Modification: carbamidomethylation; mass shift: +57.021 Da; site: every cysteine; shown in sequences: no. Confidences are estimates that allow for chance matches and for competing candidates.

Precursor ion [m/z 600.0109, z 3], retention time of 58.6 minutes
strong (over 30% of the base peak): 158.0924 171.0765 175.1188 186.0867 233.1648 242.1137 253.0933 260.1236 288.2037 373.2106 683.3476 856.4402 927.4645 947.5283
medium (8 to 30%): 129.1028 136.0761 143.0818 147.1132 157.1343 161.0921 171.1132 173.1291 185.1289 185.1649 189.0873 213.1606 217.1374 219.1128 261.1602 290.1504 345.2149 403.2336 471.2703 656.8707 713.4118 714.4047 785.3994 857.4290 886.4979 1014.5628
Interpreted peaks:
mz,ion
175.1188,y1 +R
886.4979,y8
656.8707,y12++
189.0873,b2 +ST
260.1236,b3 +A
373.2106,b4 +I
713.4118,b14++
158.0924,y1-NH3
171.0765,b2-H2O
242.1137,b3-H2O
161.0921,a2
345.2149,a4
Proposed peptide: STAIIVLVDAQTGRPTR (confidence 0.90)
PTMs: none | Elemental formula: C77H136N24O25 | Calculated mass: 1797.0108 Da | Error: +0.0 ppm | Matched intensity: 37% | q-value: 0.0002 | Neutral mass: 1797.011 Da
Apparently also in the isolation window: FAALIPDGAPAR, 2+, precursor 599.83. Ions: b2 219.1128, b3 290.1504, b4 403.2336, y5 471.2703, y7 683.3476

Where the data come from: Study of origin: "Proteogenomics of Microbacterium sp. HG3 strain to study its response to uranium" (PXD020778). The sample under study is from Microbacterium sp. Recorded for this sample: strain: HG3. For digestion, trypsin was used. Run on Q Exactive HF.